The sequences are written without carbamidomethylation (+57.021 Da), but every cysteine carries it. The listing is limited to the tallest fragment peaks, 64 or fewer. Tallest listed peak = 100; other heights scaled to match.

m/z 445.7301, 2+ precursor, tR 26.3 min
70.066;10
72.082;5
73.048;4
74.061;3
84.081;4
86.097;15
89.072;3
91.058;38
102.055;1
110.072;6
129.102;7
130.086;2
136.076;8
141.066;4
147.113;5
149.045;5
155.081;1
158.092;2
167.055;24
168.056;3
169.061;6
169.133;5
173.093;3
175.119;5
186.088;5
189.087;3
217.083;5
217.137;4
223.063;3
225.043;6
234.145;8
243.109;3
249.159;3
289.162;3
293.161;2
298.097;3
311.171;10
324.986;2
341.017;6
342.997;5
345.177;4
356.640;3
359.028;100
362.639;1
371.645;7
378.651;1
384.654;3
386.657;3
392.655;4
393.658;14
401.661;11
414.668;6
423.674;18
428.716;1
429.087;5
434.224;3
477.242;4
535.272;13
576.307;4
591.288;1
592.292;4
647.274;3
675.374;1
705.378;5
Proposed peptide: ANGLTAESK
ID confidence: 0.90
Theoretical neutral mass: 889.4505 Da
Precursor error: -5.5 ppm
Intensity explained: 19%
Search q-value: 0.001
Precursor neutral mass: 889.446 Da
Fragment assignments: 147.113: y(1) +K, 234.145: y(2) +S, 434.224: y(4) +AE, 535.272: y(5) +T, 705.378: y(7) +GL, 186.088: b(2) +AN, 243.109: b(3) +G, 129.102: y(1)-H2O, 130.086: y(1)-NH3, 345.177: y(3)-H2O, 169.061: b(2)-NH3, 158.092: a(2), 74.061: imm(T), 84.081: imm(K-NH3), 86.097: imm(L/I), 102.055: imm(E)

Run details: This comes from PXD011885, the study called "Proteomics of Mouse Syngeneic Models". The sample derives from Mus musculus. Ten commonly used mouse syngeneic tumor models were characterised by proteomics, alongside genomics and transcriptomics, to compare them with human tumors for immuno-oncology model selection. Cells grown in vitro and tumors grown in immunocompetent strain-matched mice were split into membrane-enriched and soluble fractions. These runs are membrane fractions, one per model. Sample conditions: strain: LLCsr; tumor type: lung cancer; extract: membrane-enriched fraction. Proteins were digested with trypsin. Acquired on Q Exactive with HCD.